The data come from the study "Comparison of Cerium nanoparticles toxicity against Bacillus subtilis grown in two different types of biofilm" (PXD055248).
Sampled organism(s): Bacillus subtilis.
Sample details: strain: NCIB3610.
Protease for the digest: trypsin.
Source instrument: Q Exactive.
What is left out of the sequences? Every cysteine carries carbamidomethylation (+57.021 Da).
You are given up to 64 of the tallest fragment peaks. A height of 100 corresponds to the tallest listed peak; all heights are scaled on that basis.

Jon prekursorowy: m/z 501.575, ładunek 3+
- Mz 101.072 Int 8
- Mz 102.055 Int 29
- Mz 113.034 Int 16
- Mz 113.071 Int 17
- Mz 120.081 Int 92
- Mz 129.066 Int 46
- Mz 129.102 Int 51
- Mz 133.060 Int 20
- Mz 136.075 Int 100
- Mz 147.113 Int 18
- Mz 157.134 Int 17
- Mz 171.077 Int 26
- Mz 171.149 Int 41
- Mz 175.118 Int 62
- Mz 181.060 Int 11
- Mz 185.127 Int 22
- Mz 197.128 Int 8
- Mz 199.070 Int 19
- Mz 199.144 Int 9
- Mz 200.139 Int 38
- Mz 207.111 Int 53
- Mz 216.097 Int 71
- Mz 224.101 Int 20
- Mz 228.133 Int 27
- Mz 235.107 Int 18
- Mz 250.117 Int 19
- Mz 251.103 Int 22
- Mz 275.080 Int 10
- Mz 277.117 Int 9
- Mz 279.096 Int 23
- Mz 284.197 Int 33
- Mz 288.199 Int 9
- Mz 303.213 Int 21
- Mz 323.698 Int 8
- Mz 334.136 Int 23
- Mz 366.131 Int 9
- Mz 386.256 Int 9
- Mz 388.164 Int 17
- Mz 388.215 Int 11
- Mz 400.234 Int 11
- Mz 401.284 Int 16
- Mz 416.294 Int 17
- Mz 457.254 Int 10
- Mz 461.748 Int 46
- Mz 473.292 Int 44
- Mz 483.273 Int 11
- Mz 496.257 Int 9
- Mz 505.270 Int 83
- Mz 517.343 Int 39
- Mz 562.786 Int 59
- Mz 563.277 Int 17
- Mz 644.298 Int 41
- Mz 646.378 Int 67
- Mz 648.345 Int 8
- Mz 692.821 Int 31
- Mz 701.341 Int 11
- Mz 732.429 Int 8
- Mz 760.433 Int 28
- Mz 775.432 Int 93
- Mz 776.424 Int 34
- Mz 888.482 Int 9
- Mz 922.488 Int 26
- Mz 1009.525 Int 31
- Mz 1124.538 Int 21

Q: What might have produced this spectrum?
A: TNYDSFEETIKR - very strong

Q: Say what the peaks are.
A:
y1+ 175.118
y2+ 303.213
y3+ 416.294
y4+ 517.343
y5+ 646.378
y5++ 323.698
y6+ 775.432
y6++ 388.215
y7+ 922.488
y7++ 461.748
y8+ 1009.525
y8++ 505.270
y9+ 1124.538
y9++ 562.786
y10++ 644.298
y11++ 701.341
b2+ 216.097
y3-NH3++ 200.139
y8-H2O++ 496.257
y11-NH3++ 692.821
b2-NH3+ 199.070
int(SF-CO) 207.111
int(SF) 235.107
int(YD-CO) 251.103
int(FE) 277.117
int(YD) 279.096
imm E 102.055
imm F 120.081
imm Y 136.075

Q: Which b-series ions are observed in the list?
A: b2.

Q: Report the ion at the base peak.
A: The ion at m/z 136.075 is imm Y, corresponding to the immonium ion of tyrosine.